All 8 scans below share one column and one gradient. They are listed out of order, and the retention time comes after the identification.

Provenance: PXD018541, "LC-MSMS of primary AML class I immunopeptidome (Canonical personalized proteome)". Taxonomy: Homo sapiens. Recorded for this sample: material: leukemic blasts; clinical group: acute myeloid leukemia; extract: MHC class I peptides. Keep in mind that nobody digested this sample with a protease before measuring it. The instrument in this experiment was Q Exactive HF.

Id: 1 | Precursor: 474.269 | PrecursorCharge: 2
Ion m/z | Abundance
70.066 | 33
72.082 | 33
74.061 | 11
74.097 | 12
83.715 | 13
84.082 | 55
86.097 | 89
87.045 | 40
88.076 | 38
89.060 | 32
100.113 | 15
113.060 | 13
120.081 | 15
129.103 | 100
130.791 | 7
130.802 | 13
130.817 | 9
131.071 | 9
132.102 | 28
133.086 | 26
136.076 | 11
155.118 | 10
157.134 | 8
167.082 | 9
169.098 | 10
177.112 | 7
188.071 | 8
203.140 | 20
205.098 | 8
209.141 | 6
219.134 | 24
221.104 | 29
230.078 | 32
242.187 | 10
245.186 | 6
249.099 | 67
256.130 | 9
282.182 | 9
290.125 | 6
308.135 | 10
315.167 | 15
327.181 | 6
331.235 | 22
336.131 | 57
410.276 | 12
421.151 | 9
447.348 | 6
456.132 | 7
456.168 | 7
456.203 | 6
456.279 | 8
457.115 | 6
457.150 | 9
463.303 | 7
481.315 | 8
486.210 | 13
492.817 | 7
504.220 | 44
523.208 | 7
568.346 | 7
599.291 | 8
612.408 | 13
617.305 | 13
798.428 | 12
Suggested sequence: (-17.03)-QHSPALKAI
Confidence in the match: 99%
Assigned peaks:
Imm-P 70.066
Imm-K-NH3 84.082
Imm-L/I 86.097
y1 132.102
y2 203.140
a2 221.104
b2 249.099
internal SPA 256.130
internal PAL 282.182
a3 308.135
y3 331.235
b3 336.131
internal PALK 410.276
internal PALKA 481.315
b5-H2O 486.210
b5 504.220
b6-H2O 599.291
y6 612.408
b6 617.305
b8-H2O 798.428
Recorded at 50.2 min

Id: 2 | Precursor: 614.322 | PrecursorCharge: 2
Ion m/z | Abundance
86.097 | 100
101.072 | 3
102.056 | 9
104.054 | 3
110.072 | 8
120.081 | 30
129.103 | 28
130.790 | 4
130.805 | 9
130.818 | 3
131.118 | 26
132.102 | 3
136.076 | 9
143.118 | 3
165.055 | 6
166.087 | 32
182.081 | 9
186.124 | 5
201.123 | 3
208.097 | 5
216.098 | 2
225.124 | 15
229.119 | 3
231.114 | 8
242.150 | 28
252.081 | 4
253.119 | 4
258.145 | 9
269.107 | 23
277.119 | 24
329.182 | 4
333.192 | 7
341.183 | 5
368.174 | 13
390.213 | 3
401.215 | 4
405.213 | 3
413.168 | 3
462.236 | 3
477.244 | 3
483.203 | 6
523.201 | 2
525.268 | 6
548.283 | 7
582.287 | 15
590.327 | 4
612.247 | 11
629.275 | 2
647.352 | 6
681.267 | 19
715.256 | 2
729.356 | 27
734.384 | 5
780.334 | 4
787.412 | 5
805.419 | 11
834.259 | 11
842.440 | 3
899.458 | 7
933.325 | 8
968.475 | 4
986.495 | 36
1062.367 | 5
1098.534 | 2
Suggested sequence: IQSGIFGKGSAY
Confidence in the match: 99%
Assigned peaks:
Imm-L/I 86.097
Imm-Q 101.072
Imm-F 120.081
Imm-Y 136.076
y1 182.081
internal GK 186.124
internal QS 216.098
b2-NH3 225.124
b2 242.150
y2 253.119
internal SGI 258.145
b3 329.182
internal FGK 333.192
internal FGKG 390.213
internal SGIF 405.213
y5 525.268
y6 582.287
y7 729.356
y8 842.440
y9 899.458
y10-H2O 968.475
y10 986.495
Recorded at 63.9 min

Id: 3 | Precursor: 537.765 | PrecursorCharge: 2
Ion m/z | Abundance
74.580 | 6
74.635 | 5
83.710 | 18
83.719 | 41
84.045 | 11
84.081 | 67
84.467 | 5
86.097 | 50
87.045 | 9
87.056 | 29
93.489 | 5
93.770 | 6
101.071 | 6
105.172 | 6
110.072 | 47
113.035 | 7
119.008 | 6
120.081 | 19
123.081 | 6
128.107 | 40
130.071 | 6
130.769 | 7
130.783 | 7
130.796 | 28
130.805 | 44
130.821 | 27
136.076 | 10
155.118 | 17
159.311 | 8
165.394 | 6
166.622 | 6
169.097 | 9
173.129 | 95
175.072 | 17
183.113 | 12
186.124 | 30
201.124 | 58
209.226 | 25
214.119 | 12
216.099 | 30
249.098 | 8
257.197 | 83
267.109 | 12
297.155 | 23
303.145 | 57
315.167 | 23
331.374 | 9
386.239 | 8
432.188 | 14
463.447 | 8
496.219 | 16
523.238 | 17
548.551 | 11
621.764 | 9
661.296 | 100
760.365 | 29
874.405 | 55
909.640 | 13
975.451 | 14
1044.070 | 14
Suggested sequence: VTNVTQEHF
Confidence in the match: 99%
Assigned peaks:
Imm-E-H2O 84.045
Imm-N 87.056
Imm-Q 101.071
Imm-H 110.072
Imm-F 120.081
a2 173.129
b2-H2O 183.113
internal NV-CO 186.124
b2 201.124
internal NV 214.119
internal TN 216.099
internal EH-H2O 249.098
internal EH 267.109
b3-H2O 297.155
y2 303.145
b3 315.167
y3 432.188
internal TQEH 496.219
y5 661.296
y6 760.365
y7 874.405
y8 975.451
Recorded at 45.8 min

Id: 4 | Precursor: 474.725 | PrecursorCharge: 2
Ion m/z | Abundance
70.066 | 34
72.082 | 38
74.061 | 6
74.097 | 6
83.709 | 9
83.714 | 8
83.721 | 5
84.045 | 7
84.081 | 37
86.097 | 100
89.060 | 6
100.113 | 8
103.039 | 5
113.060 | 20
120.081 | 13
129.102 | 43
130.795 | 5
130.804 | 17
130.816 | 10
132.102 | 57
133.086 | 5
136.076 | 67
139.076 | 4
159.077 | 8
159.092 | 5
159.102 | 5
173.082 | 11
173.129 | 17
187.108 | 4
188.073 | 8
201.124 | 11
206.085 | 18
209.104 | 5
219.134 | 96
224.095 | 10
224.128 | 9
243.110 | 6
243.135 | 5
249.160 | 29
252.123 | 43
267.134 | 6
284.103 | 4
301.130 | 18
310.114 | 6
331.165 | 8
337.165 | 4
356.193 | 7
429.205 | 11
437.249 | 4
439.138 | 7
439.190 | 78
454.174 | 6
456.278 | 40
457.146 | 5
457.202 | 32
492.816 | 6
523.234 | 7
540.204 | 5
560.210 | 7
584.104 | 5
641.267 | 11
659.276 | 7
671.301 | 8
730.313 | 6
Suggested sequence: YHGDSVASL
Confidence in the match: 99%
Assigned peaks:
Imm-V 72.082
Imm-L/I 86.097
y1 132.102
Imm-Y 136.076
y2-H2O 201.124
y2 219.134
b2 301.130
internal HGD 310.114
b5 560.210
b6-H2O 641.267
b6 659.276
b7 730.313
Recorded at 45.4 min

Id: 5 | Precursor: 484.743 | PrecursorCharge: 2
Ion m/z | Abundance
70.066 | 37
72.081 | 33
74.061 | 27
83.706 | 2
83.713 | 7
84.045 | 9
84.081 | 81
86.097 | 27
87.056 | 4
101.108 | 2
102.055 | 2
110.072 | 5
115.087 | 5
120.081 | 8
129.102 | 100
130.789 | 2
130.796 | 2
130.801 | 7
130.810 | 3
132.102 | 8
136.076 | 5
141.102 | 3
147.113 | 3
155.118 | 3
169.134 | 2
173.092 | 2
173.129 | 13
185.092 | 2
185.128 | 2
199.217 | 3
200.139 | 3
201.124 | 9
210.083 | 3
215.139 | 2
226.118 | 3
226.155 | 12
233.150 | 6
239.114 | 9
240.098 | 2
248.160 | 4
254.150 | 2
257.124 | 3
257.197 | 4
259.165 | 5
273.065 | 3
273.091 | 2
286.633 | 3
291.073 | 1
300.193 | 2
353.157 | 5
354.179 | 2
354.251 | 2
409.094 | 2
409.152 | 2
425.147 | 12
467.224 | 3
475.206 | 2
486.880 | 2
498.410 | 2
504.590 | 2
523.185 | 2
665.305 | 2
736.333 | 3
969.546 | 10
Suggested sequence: THNPTNATL
Confidence in the match: 99%
Assigned peaks:
Imm-P 70.066
a1 74.061
Imm-L/I 86.097
Imm-N 87.056
Imm-H 110.072
y1 132.102
y2-H2O 215.139
y2 233.150
b2 239.114
b3 353.157
b6 665.305
b7 736.333
Recorded at 30.5 min

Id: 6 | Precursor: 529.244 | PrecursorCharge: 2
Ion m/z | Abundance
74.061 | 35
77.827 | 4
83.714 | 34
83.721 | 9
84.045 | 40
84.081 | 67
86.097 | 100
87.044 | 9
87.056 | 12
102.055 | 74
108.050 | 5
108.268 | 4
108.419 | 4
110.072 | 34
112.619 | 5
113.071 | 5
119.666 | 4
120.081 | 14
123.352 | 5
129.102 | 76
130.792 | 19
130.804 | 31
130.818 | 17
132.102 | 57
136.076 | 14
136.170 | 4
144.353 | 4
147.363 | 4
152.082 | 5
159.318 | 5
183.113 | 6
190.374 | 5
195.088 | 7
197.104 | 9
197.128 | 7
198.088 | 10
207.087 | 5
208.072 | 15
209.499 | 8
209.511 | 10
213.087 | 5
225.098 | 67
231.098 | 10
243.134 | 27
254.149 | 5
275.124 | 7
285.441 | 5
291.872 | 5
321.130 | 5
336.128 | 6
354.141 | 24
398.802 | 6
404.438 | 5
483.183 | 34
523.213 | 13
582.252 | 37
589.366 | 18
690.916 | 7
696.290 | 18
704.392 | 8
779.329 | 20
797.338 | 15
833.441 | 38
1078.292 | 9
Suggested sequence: SHEEVNTEL
Confidence in the match: 99%
Assigned peaks:
Imm-T 74.061
Imm-E-H2O 84.045
Imm-L/I 86.097
Imm-N 87.056
Imm-E 102.055
Imm-H 110.072
y1 132.102
a2 197.104
b2-H2O 207.087
b2 225.098
y2-H2O 243.134
b3-H2O 336.128
b3 354.141
b4 483.183
b5 582.252
b6 696.290
b7-H2O 779.329
b7 797.338
Recorded at 39.3 min

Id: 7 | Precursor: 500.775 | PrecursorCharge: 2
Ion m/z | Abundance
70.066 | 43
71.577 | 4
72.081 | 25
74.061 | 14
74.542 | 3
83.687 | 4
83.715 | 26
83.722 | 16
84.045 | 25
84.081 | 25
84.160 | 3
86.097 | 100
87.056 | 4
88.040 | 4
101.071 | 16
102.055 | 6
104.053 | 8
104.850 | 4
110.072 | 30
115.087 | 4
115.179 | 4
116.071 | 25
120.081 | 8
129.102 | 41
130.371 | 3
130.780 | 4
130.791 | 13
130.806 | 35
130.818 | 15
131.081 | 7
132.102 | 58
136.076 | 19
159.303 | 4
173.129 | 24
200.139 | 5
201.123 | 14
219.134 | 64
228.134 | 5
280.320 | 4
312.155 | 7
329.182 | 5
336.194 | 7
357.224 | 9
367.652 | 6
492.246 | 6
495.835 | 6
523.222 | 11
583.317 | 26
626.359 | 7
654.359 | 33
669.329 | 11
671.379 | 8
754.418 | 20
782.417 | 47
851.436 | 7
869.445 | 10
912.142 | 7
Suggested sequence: LSRPEAQSL
Confidence in the match: 99%
Assigned peaks:
Imm-P 70.066
Imm-E-H2O 84.045
Imm-L/I 86.097
Imm-Q 101.071
Imm-E 102.055
y1 132.102
a2 173.129
b2 201.123
y2 219.134
y3-H2O 329.182
b3 357.224
b5 583.317
a6 626.359
b6 654.359
a7 754.418
b7 782.417
b8-H2O 851.436
b8 869.445
Recorded at 39.4 min

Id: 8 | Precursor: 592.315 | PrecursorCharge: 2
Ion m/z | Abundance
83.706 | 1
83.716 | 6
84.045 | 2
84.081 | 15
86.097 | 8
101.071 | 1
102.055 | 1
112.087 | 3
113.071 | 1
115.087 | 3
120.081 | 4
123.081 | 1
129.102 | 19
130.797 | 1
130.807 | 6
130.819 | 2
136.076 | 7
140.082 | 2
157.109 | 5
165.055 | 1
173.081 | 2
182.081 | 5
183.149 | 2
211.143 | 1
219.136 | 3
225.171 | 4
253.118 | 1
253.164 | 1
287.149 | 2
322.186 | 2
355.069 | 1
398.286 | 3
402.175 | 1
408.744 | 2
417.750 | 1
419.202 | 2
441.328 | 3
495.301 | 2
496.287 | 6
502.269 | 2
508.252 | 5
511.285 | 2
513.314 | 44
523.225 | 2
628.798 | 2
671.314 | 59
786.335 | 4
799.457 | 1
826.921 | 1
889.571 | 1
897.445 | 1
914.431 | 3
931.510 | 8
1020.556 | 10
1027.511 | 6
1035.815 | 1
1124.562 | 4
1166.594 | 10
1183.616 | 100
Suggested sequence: RLKDFRDAY
Confidence in the match: 99%
Assigned peaks:
Imm-K-NH3 84.081
Imm-L/I 86.097
Imm-R-NH3 112.087
Imm-F 120.081
Imm-Y 136.076
y1 182.081
y2 253.118
b2-NH3 253.164
b5-NH3++ 322.186
b3 398.286
b6++ 408.744
internal DFR 419.202
b4-H2O 495.301
b4-NH3 496.287
b4 513.314
y5 671.314
y6 786.335
b6-NH3 799.457
y7 914.431
b7 931.510
y8 1027.511
parent 1183.616
Recorded at 40.8 min